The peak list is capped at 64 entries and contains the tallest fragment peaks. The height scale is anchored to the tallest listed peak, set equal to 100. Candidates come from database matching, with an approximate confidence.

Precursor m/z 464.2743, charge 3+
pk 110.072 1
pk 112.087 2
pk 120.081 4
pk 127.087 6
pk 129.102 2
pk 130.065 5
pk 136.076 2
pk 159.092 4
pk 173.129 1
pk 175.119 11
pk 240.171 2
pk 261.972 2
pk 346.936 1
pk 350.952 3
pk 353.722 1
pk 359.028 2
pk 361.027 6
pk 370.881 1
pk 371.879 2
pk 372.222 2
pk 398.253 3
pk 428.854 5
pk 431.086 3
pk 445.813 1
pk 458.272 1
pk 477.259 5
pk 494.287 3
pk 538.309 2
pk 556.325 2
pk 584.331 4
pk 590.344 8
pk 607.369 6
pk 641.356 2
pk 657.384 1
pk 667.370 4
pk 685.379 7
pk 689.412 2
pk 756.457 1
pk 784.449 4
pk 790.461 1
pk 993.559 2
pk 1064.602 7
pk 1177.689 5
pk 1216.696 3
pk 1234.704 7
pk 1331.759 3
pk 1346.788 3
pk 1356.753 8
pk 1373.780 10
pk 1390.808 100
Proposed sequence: [+57.0215]-RIAWTVLYRR
ID confidence: likely, 70%
Ions assigned: 112.09 -> imm(R-NH3), 136.08 -> imm(Y), 159.09 -> imm(W), 175.12 -> y1, 353.72 -> y5^2, 398.25 -> b3, 458.27 -> precursor-H2O^3, 477.26 -> y3-NH3, 494.29 -> y3, 584.33 -> b4, 590.34 -> y4-NH3, 607.37 -> y4, 657.38 -> a5, 667.37 -> b5-H2O, 685.38 -> b5, 689.41 -> y5-NH3, 756.46 -> a6, 784.45 -> b6, 790.46 -> y6-NH3, 993.56 -> y7, 1064.60 -> y8, 1177.69 -> y9, 1216.70 -> b9, 1390.81 -> precursor

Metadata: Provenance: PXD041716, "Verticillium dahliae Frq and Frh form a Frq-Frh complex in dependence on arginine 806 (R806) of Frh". Material from Verticillium dahliae JR2 was analysed. Sample details: strain: JR2; material: mycelium; medium: simulated xylem medium; time: 2 days; extract: GFP pull-down eluate. The proteins were cleaved with trypsin. Data were collected on Q Exactive HF. Fragment peaks have been charge-reduced to 1+ wherever their charge could be determined.